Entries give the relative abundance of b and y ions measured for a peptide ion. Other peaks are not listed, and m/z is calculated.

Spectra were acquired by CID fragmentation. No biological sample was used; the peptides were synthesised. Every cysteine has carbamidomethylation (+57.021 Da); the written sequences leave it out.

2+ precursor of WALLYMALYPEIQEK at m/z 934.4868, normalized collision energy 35
1721.861 [1] (b14)
1610.850 [1] (y13)
1592.818 [2] (b13)
1497.766 [4] (y12)
1464.760 [7] (b12)
1384.682 [20] (y11)
1351.676 [2] (b11)
1222.633 [15] (b10)
1221.618 [24] (y10)
1125.580 [47] (b9)
1090.578 [30] (y9)
1019.541 [32] (y8)
962.517 [36] (b8)
906.457 [100] (y7)
849.433 [21] (b7)
805.929 [3] (y13++)
778.396 [13] (b6)
743.393 [98] (y6)
647.355 [7] (b5)
646.341 [2] (y5)
517.298 [5] (y4)
484.292 [3] (b4)
404.214 [5] (y3)
371.208 [5] (b3)

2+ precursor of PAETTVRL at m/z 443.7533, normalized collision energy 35
789.446 [39] (y7)
718.409 [100] (y6)
599.304 [1] (b6)
589.367 [59] (y5)
500.235 [3] (b5)
488.319 [25] (y4)
399.187 [9] (b4)
387.271 [33] (y3)
378.206 [40] (b7++)
298.140 [26] (b3)
288.203 [8] (y2)
169.097 [37] (b2)

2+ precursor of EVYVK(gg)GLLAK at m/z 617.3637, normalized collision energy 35
1087.615 [7] (b9)
1016.578 [8] (b8)
1005.609 [24] (y8)
903.493 [5] (b7)
842.546 [17] (y7)
743.477 [45] (y6)
733.388 [7] (b5)
552.842 [7] (y9++)
503.308 [100] (y8++)
501.340 [60] (y5)
491.250 [7] (b4)
444.318 [3] (y4)
421.777 [14] (y7++)
392.182 [7] (b3)
372.242 [1] (y6++)
331.234 [11] (y3)
229.118 [5] (b2)
218.150 [8] (y2)

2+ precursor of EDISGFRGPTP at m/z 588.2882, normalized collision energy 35
1060.506 [100] (b10)
1046.526 [3] (y10)
959.458 [2] (b9)
931.500 [11] (y9)
862.405 [4] (b8)
818.416 [65] (y8)
805.384 [19] (b7)
731.383 [47] (y7)
674.362 [22] (y6)
649.283 [6] (b6)
530.757 [67] (b10++)
527.294 [38] (y5)
523.767 [10] (y10++)
502.214 [6] (b5)
466.253 [22] (y9++)
445.193 [15] (b4)
409.711 [10] (y8++)
371.193 [15] (y4)
366.195 [2] (y7++)
358.161 [19] (b3)
314.171 [2] (y3)
245.077 [17] (b2)
217.118 [3] (y2)